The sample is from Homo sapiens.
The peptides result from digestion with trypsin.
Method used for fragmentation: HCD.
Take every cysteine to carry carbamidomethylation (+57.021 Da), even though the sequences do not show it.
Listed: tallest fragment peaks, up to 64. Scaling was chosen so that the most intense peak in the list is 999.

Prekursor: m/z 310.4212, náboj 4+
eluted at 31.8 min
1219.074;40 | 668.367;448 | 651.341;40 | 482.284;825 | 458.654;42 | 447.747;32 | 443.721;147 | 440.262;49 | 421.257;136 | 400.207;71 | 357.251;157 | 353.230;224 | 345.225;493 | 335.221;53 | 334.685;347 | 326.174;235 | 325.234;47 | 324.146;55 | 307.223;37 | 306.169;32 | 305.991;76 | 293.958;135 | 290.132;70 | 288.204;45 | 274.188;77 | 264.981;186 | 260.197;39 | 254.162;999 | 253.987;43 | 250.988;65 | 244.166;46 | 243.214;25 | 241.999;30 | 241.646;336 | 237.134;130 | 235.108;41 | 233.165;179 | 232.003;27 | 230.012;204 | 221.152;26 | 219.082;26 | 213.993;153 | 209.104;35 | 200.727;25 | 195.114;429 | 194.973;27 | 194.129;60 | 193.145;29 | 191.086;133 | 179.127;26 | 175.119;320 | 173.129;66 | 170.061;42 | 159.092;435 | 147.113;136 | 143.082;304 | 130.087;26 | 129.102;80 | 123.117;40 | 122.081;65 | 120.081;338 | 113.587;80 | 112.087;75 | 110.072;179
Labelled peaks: y_1 +R 175.119, y_2 +V 274.188, y_3 +A 345.225, y_4 +H 482.284, y_4^2 241.646, y_5 +W 668.367, y_5^2 334.685, y_6^2 +M 400.207, y_7^2 +S 443.721, b_2 +RP 254.162, b_3 +V 353.230, b_4 +S 440.262, y_5-NH3 651.341, y_5-NH3^2 326.174, b_2-NH3 237.134, b_3-H2O 335.221, a_3 325.234, int SM-CO 191.086, int HA 209.104, int SM 219.082, int WH 324.146, imm H 110.072, imm R-NH3 112.087, imm W 159.092
ID: RPVSMWHAVR 99%
Formula: C55H87N19O12S | Monoisotopic mass: 1237.6502 Da | Matched intensity: 61% | Source protein: Synaptotagmin-12 (SYT12, Q8IV01) | Location: 410-419 | Taxon: Homo sapiens | Residues whose order the peaks leave open: R1-P2